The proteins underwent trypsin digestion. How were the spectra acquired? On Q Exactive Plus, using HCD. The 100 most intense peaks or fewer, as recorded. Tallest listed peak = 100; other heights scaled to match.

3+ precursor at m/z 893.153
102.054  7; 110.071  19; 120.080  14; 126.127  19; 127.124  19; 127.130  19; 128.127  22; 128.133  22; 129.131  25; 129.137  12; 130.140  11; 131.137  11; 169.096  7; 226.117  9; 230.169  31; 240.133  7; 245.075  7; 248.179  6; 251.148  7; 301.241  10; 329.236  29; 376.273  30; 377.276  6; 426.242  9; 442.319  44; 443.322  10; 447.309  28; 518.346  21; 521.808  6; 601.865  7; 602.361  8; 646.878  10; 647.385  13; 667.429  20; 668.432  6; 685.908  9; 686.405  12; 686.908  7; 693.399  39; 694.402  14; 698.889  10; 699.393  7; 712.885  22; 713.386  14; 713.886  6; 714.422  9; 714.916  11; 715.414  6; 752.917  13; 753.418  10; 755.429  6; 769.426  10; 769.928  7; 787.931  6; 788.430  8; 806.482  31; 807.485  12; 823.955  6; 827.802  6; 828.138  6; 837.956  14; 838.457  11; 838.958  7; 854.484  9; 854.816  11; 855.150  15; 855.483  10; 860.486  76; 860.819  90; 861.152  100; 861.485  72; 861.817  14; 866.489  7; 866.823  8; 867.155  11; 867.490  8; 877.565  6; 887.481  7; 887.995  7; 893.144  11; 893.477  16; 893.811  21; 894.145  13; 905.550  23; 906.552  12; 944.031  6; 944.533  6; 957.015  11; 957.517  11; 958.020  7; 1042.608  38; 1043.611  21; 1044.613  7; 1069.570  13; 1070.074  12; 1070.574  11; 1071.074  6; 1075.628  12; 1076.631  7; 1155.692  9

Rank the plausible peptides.
* (tmt)-VLPQPLES(ph)PDHLHVLPAVGPPR (0.99)

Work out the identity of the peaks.
Imm-E (102.054), Imm-H (110.071), reporter ion (126.127), reporter ion (127.124), reporter ion (127.130), reporter ion (128.127), reporter ion (128.133), reporter ion (129.131), reporter ion (129.137), reporter ion (130.140), reporter ion (131.137), int. PA (169.096), int. PQ (226.117), whole tag (230.169), int. HL (251.148), a1 (301.241), b1 (329.236), y4 (426.242), b2 (442.319), b2 isotope (443.322), y10++ (521.808), y12++ (646.878), y12++ isotope (647.385), b4 (667.429), b4 isotope (668.432), y7 (693.399), y7 isotope (694.402), b11-H3PO4++ (712.885), b11-H3PO4++ isotope (713.386), b11-H3PO4++ 2nd isotope (713.886), y14++ (752.917), y14++ isotope (753.418), b12-H3PO4++ (769.426), b12-H3PO4++ isotope (769.928), y8 (806.482), y8 isotope (807.485), b13-H3PO4++ (837.956), b13-H3PO4++ isotope (838.457), b13-H3PO4++ 2nd isotope (838.958), precursor-H3PO4+++ (860.486), precursor-H3PO4+++ isotope (860.819), precursor-H3PO4+++ 2nd isotope (861.152), precursor-H3PO4+++ 3rd isotope (861.485), b6 (877.565), precursor+++ (893.144), precursor+++ isotope (893.477), precursor+++ 2nd isotope (893.811), precursor+++ 3rd isotope (894.145), y9 (905.550), y9 isotope (906.552), b15-H3PO4++ (944.031), b15-H3PO4++ isotope (944.533), y18-H3PO4++ (957.015), y18-H3PO4++ isotope (957.517), y18-H3PO4++ 2nd isotope (958.020), y10 (1042.608), y10 isotope (1043.611), y10 2nd isotope (1044.613), y20-H3PO4++ (1069.570), y20-H3PO4++ isotope (1070.074), y20-H3PO4++ 2nd isotope (1070.574), y20-H3PO4++ 3rd isotope (1071.074), b8-H3PO4 (1075.628), b8-H3PO4 isotope (1076.631), y11 (1155.692)

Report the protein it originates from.
AT-rich interactive domain-containing protein 4A isoform X1 (arid4a, A0AC58HM83), residues 1058 to 1079.